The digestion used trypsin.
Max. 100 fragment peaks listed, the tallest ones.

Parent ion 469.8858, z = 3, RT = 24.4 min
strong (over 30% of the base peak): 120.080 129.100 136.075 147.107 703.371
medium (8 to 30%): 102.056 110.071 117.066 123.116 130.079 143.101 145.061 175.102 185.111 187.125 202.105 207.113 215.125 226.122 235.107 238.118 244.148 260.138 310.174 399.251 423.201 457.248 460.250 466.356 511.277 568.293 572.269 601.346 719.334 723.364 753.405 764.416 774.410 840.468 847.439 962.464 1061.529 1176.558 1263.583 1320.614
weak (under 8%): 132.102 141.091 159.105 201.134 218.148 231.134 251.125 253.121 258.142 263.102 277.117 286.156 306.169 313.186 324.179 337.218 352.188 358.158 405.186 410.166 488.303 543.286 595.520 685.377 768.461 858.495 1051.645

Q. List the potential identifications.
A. SGSDVDKFDFYK 99%

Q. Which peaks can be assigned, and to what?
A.
ion	m/z
a2	117.066
imm(F)	120.080
imm(Y)	136.075
b2	145.061
y2	310.174
y3	457.248
y4	572.269
y5	719.334
y6	847.439
y7	962.464
y8	1061.529
y9	1176.558
y10	1263.583
y11	1320.614

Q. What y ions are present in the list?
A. y2, y3, y4, y5, y6, y7, y8, y9, y10 and y11.

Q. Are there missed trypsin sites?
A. Missed sites: 1, after K7.

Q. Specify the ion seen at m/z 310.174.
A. The annotation at m/z 310.174 is y2, which stands for the last 2 residues (YK), charge 1+.